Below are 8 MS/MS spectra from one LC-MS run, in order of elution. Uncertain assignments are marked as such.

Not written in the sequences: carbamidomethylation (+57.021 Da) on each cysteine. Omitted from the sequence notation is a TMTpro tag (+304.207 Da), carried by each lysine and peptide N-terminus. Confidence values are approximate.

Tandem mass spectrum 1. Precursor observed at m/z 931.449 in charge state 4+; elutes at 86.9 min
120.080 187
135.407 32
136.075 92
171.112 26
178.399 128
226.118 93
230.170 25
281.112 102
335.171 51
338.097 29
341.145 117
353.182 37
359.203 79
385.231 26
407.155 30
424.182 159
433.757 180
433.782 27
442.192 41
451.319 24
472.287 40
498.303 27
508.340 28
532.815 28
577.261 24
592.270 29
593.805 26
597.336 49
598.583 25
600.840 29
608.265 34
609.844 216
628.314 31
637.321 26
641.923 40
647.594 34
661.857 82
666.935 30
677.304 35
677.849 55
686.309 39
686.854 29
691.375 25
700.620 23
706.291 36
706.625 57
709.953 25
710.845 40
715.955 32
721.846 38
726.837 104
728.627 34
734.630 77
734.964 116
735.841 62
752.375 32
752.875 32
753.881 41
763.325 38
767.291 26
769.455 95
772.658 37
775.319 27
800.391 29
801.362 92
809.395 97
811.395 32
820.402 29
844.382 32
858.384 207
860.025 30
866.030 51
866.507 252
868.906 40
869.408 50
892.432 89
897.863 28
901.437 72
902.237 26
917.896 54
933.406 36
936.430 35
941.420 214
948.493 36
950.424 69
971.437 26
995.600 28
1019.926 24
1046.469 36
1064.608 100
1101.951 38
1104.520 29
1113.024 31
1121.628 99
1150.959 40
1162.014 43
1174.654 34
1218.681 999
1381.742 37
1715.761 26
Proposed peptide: TS[+79.9663]SDSALHTSVMNPSPQDTYPGPTPPSILPSR picked at isotope +1, probability 45%; or TSS[+79.9663]DSALHTSVMNPSPQDTYPGPTPPSILPSR picked at isotope +1, probability 30%; or T[+79.9663]SSDSALHTSVMNPSPQDTYPGPTPPSILPSR picked at isotope +1, probability 15%; or TSSDS[+79.9663]ALHTSVMNPSPQDTYPGPTPPSILPSR picked at isotope +1, probability 5%
Peaks accounted for for the first candidate:
136.075: immonium Y
226.118: internal-PQ
341.145: internal-PQD
353.182: internal-PGPT
359.203: y3
385.231: y7^2+
433.757: y8^2+
442.192: internal-PQDT
472.287: y4
592.270: b8^2+
593.805: b9-H3PO4^2+
600.840: y12-H2O^2+
609.844: y12^2+
637.321: b10-H3PO4^2+
677.304: b10-H2O^2+
686.309: b10^2+
686.854: b11-H3PO4^2+
691.375: y13^2+
726.837: b11-H2O^2+
735.841: b11^2+
752.375: b12-H3PO4^2+
752.875: b12-H3PO4^2+ M+1
769.455: y7
775.319: b4
801.362: b12^2+
809.395: b13-H3PO4^2+
858.384: b13^2+
866.507: y8
901.437: b15-H3PO4^2+
941.420: b15-H2O^2+
948.493: b7-H3PO4
950.424: b15^2+
1046.469: b7
1064.608: y10
1121.628: y11
1162.014: b19-H2O^2+
1218.681: y12
1381.742: y13
1715.761: b13

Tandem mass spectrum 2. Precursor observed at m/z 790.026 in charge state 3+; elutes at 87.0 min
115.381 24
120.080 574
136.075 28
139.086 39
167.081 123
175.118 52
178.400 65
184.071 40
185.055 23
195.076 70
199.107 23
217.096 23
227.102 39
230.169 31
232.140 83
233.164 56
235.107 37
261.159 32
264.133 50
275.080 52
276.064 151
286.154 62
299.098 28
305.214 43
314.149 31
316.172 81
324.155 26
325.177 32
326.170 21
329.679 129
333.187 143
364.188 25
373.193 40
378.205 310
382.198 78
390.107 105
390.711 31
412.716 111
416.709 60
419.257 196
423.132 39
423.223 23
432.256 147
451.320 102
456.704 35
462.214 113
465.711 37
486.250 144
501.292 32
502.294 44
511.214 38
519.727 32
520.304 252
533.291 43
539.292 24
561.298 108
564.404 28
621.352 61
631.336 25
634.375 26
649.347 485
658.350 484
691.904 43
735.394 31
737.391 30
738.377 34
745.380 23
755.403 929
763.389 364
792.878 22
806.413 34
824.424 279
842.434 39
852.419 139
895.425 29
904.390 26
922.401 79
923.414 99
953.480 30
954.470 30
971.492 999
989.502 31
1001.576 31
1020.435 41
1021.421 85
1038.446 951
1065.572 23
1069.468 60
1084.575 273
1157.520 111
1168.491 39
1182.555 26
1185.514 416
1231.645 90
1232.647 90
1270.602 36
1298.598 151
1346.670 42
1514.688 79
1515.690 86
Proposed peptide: NTENCDFLFS[+79.9663]PPEVTGR picked at isotope +1, probability 99%
Modifications: phosphorylation on S10
Explained intensity: 83%
Peaks accounted for:
120.080: immonium F
175.118: y1
199.107: internal-PE-CO
227.102: internal-PE
232.140: y2
233.164: internal-FL-CO
261.159: internal-FL
275.080: internal-NC
276.064: internal-CD
305.214: whole tag
324.155: internal-PPE
326.170: internal-PEV
329.679: y6^2+
333.187: y3
378.205: y7^2+
390.107: internal-NCD
412.716: y8-H3PO4^2+
419.257: b1
423.132: internal-CDF
423.223: internal-PPEV
432.256: y4
486.250: y9-H3PO4^2+
502.294: b2-H2O
520.304: b2
561.298: y5
621.352: a3
631.336: b3-H2O
649.347: b3
658.350: y6
735.394: a4
737.391: y7-H2O
738.377: y7-NH3
745.380: b4-H2O
755.403: y7
763.389: b4
824.424: y8-H3PO4
895.425: a5
904.390: y8-H2O
922.401: y8
923.414: b5
971.492: y9-H3PO4
1020.435: b6-H2O
1021.421: b6-NH3
1038.446: b6
1069.468: y9
1084.575: y10-H3PO4
1157.520: a7
1168.491: b7-NH3
1182.555: y10
1185.514: b7
1231.645: y11-H3PO4
1232.647: y11-H3PO4 M+1
1270.602: a8
1298.598: b8
1346.670: y12-H3PO4
1514.688: b10-H3PO4
1515.690: b10-H3PO4 M+1

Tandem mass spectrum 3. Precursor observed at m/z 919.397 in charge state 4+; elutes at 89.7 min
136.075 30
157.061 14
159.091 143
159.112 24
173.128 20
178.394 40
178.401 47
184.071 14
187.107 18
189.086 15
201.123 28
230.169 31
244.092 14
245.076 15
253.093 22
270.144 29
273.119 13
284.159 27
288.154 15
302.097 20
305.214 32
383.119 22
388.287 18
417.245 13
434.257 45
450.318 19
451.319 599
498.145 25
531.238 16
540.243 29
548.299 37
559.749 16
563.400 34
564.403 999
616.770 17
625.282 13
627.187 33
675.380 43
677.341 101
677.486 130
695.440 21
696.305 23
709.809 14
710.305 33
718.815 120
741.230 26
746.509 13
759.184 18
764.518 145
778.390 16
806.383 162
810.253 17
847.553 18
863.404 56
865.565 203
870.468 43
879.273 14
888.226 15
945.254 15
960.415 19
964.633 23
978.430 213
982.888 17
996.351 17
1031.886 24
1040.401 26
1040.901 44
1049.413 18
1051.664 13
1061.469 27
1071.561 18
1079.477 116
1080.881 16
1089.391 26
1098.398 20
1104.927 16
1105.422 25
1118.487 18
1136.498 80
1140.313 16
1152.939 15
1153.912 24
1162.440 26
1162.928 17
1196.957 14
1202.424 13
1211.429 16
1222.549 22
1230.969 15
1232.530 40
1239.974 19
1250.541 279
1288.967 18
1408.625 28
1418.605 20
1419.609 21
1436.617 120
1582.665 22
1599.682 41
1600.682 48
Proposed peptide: ENEEGDTGNWYS[+79.9663]S[+79.9663]DEDEGGSSVTSILK picked at isotope +1, probability 55%; or ENEEGDTGNWYS[+79.9663]SDEDEGGS[+79.9663]SVTSILK picked at isotope +1, probability 20%; or ENEEGDTGNWYSS[+79.9663]DEDEGGS[+79.9663]SVTSILK picked at isotope +1, probability 15%
Peaks accounted for for the first candidate:
136.075: immonium Y
159.091: immonium W
159.112: internal-SV-CO
173.128: internal-VT-CO
187.107: internal-SV
189.086: internal-TS
201.123: internal-VT
244.092: internal-NE
245.076: internal-DE
270.144: internal-SVT-H2O
273.119: internal-TGN
288.154: internal-SVT
302.097: internal-EGD
305.214: whole tag
434.257: b1
451.319: y1
548.299: b2
564.403: y2
677.341: b3
677.486: y3
746.509: y4-H2O
764.518: y4
778.390: a4
806.383: b4
847.553: y5-H2O
863.404: b5
865.565: y5
960.415: b6-H2O
964.633: y6
978.430: b6
1051.664: y7
1061.469: b7-H2O
1079.477: b7
1118.487: b8-H2O
1136.498: b8
1222.549: a9
1232.530: b9-H2O
1250.541: b9
1408.625: a10
1418.605: b10-H2O
1419.609: b10-H2O M+1
1436.617: b10
1582.665: b11-NH3
1599.682: b11
1600.682: b11 M+1

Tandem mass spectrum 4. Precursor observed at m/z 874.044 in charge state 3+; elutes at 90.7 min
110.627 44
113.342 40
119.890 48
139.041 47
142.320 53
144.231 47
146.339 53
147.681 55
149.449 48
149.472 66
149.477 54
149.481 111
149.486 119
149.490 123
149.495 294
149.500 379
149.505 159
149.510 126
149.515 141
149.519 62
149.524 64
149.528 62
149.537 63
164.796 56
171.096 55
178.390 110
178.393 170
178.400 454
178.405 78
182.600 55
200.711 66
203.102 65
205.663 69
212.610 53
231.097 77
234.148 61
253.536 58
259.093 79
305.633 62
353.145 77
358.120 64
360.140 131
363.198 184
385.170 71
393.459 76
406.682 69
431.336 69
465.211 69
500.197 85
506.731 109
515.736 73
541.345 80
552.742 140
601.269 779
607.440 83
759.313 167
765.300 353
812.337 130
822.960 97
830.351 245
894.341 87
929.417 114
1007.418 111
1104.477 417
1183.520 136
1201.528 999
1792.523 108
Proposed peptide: DTS[+79.9663]AAVTEEMPPLEGDDDTSR, probability 55%; or DT[+79.9663]SAAVTEEMPPLEGDDDTSR, probability 35%
Peaks accounted for for the first candidate:
203.102: internal-TE-CO
231.097: internal-TE
259.093: internal-EE
360.140: internal-TEE
363.198: y3
552.742: y10^2+
601.269: y11^2+
765.300: y7
830.351: b5
894.341: y8
1007.418: y9
1104.477: y10
1183.520: y11-H2O
1201.528: y11

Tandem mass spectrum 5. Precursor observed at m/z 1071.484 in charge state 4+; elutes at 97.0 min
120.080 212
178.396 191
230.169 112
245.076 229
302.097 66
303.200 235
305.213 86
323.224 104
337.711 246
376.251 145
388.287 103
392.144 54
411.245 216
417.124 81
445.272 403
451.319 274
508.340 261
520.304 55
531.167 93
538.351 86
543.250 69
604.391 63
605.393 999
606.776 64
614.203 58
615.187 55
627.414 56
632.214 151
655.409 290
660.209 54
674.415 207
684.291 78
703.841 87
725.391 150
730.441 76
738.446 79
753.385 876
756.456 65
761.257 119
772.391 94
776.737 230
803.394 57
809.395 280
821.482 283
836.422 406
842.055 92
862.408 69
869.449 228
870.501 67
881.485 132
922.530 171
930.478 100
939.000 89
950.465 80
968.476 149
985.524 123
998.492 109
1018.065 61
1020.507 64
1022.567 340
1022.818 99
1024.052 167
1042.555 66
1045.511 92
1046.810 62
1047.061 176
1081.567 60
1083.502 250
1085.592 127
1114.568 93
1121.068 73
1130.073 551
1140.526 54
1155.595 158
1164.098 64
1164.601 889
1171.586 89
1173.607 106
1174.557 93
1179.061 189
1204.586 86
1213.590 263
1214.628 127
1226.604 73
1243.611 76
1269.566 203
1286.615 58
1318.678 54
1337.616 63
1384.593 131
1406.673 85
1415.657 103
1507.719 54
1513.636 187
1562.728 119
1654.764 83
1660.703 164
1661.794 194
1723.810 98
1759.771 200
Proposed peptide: AS[+79.9663]PITNDGEDEFVPS[+79.9663]DGLDKDEYTFS[+79.9663]PGK, probability 99%
Modifications: phosphorylation on S2, phosphorylation on S15 and phosphorylation on S26
Explained intensity: 60%
Peaks accounted for:
120.080: immonium F
245.076: internal-ED
302.097: internal-DGE
303.200: y3^2+
305.213: whole tag
337.711: y4-H3PO4^2+
376.251: b1
392.144: internal-DEF
411.245: y5-H3PO4^2+
417.124: internal-DGED
445.272: b2-H3PO4
451.319: y1
508.340: y2
543.250: b2
605.393: y3
655.409: b4-H3PO4
674.415: y4-H3PO4
725.391: a4
753.385: b4
756.456: b5-H3PO4
772.391: y4
821.482: y5-H3PO4
836.422: b5-H2O
842.055: y16^3+
870.501: b6-H3PO4
881.485: y10-H3PO4^2+
922.530: y6-H3PO4
930.478: y10^2+
939.000: y11-H3PO4^2+
950.465: b6-H2O
968.476: b6
985.524: b7-H3PO4
1020.507: y6
1024.052: y13-H3PO4^2+
1042.555: b8-H3PO4
1081.567: y14-H3PO4^2+
1083.502: b7
1085.592: y7-H3PO4
1140.526: b8
1171.586: b9-H3PO4
1213.590: y16-H3PO4^2+
1214.628: y8-H3PO4
1269.566: b9
1286.615: b10-H3PO4
1384.593: b10
1415.657: b11-H3PO4
1513.636: b11
1562.728: b12-H3PO4
1660.703: b12
1661.794: b13-H3PO4
1759.771: b13

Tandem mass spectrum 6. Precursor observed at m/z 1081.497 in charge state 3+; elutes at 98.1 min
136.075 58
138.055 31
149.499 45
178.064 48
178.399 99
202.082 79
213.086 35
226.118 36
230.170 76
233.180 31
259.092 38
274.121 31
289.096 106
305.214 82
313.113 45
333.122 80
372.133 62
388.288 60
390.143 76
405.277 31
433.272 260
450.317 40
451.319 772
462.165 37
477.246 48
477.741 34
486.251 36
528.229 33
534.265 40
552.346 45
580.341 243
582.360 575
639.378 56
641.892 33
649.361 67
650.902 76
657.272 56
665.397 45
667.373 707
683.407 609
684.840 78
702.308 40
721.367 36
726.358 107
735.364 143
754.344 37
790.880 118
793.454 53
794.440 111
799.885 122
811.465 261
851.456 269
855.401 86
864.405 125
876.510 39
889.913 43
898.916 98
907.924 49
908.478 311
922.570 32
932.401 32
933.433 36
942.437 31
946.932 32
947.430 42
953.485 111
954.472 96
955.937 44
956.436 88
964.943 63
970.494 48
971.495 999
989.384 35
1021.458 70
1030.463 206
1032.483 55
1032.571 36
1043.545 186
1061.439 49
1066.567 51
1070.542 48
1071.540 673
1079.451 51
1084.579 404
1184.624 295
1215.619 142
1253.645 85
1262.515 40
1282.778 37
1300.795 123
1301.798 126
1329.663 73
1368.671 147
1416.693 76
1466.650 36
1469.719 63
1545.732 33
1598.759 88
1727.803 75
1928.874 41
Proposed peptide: QFSPSGYLS[+79.9663]DTEESNMICQTMK picked at isotope +1, probability 99%
Modifications: phosphorylation on S9
Explained intensity: 73%
Peaks accounted for:
136.075: immonium Y
202.082: internal-SN
259.092: internal-EE
274.121: internal-IC
289.096: internal-CQ
305.214: whole tag
333.122: internal-SNM
372.133: internal-CQT-H2O
390.143: internal-CQT
405.277: a1
433.272: b1
451.319: y1
462.165: internal-ESNM
477.246: y5-H2O^2+
477.741: y5-NH3^2+
486.251: y5^2+
552.346: a2
580.341: b2
582.360: y2
639.378: a3
649.361: b3-H2O
665.397: y3-H2O
667.373: b3
683.407: y3
793.454: y4-H2O
794.440: y4-NH3
811.465: y4
851.456: b5
908.478: b6
953.485: y5-H2O
954.472: y5-NH3
971.495: y5
1043.545: a7
1066.567: y6-H2O
1071.540: b7
1084.579: y6
1184.624: b8
1215.619: y7
1253.645: b9-H3PO4
1329.663: y8
1368.671: b10-H3PO4
1416.693: y9
1466.650: b10
1469.719: b11-H3PO4
1545.732: y10
1598.759: b12-H3PO4
1727.803: b13-H3PO4
1928.874: b15-H3PO4

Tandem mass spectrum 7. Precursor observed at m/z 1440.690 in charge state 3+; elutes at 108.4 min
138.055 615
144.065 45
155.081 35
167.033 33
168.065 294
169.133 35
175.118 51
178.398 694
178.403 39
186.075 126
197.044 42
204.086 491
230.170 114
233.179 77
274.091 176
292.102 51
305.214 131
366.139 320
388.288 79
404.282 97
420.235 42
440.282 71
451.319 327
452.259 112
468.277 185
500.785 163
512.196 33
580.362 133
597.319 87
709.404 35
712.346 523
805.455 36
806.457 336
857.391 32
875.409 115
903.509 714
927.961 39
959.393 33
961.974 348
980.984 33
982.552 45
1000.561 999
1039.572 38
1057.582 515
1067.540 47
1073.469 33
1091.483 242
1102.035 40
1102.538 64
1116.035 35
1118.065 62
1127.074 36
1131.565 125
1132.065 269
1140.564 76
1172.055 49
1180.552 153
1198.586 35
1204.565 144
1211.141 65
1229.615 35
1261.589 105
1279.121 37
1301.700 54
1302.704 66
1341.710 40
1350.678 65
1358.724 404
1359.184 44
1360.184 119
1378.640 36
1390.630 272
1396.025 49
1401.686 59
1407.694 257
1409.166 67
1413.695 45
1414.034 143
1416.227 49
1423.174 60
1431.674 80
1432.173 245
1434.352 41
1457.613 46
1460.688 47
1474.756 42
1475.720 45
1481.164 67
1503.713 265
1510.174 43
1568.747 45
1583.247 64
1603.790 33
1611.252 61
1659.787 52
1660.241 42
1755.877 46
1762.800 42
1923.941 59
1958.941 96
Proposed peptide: YEDYSELGELPPRS[+79.9663]PLEPVCEDGPFGPPPEEK picked at isotope +2, probability 99%
Modifications: phosphorylation on S14
Explained intensity: 58%
Peaks accounted for:
155.081: internal-GP
305.214: whole tag
440.282: a1
451.319: y1
452.259: y5^2+
468.277: b1
500.785: y6^2+
580.362: y2
597.319: b2
709.404: y3
712.346: b3
806.457: y4
857.391: b4-H2O
875.409: b4
903.509: y5
961.974: b14-H3PO4^2+
982.552: y6-H2O
1000.561: y6
1039.572: y7-H2O
1057.582: y7
1073.469: b6-H2O
1091.483: b6
1116.035: b16^2+
1131.565: b17-H3PO4^2+
1132.065: b17-H3PO4^2+ M+1
1140.564: y18-H2O^2+
1180.552: b17^2+
1204.565: b7
1229.615: b19-H3PO4^2+
1261.589: b8
1301.700: y9
1302.704: y9 M+1
1341.710: y10-NH3
1358.724: y10
1359.184: y22-H3PO4^2+
1390.630: b9
1431.674: b22-H3PO4^2+
1432.173: b22-H3PO4^2+ M+1
1434.352: prec-NH3^3+
1475.720: a10
1503.713: b10
1958.941: y15

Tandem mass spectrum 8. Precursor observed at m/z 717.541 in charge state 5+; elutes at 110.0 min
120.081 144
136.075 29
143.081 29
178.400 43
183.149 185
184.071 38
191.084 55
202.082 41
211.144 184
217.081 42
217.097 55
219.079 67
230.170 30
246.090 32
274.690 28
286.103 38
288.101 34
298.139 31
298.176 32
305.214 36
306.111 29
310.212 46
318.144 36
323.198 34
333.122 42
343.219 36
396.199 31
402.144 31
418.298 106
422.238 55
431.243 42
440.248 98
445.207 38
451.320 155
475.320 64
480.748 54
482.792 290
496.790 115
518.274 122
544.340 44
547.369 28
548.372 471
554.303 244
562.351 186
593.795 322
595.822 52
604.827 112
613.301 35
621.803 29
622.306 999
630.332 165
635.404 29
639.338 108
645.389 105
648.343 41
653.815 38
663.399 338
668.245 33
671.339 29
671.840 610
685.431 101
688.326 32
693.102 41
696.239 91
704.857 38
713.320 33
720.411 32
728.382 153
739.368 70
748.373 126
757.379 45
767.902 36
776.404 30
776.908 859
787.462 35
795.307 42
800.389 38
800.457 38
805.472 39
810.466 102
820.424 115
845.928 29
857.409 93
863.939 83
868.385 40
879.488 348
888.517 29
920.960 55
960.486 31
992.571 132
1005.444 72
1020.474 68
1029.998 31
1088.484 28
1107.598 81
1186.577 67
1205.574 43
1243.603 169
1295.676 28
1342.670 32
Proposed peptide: LGSTFS[+79.9663]LDTSMSMNSSPLVGPECDHPK picked at isotope +1, probability 99%
Modifications: phosphorylation on S6
Explained intensity: 71%
Peaks accounted for:
120.081: immonium F
183.149: internal-PL-CO
184.071: internal-NS-H2O
191.084: internal-SM-CO
202.082: internal-NS
211.144: internal-PL
217.081: internal-DT
219.079: internal-SM
246.090: internal-MN
274.690: y2^2+
288.101: internal-SMS-H2O
298.176: internal-SPL
305.214: whole tag
306.111: internal-SMS
310.212: internal-PLV
333.122: internal-SMN
343.219: y3^2+
396.199: y7^3+
418.298: b1
451.320: y1
475.320: b2
480.748: y5^2+
518.274: y11^3+
544.340: b3-H2O
548.372: y2
562.351: b3
593.795: y7^2+
613.301: y8-H2O^2+
622.306: y8^2+
635.404: a4
645.389: b4-H2O
663.399: b4
671.840: y9^2+
685.431: y3
728.382: y10^2+
767.902: y11-H2O^2+
776.908: y11^2+
800.457: y4
810.466: b5
820.424: y12^2+
863.939: y13^2+
879.488: b6-H3PO4
920.960: y14^2+
960.486: y5
992.571: b7-H3PO4
1029.998: y16^2+
1107.598: b8-H3PO4
1186.577: y7
1205.574: b8
1243.603: y8
1295.676: b10-H3PO4
1342.670: y9

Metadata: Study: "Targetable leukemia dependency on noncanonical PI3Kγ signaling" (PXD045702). The sample was obtained from Homo sapiens. Sample conditions: extract: phosphopeptide enrichment (Fe-NTA). The peptides result from digestion with trypsin. Fragmentation: HCD; instrument: Orbitrap Fusion Lumos.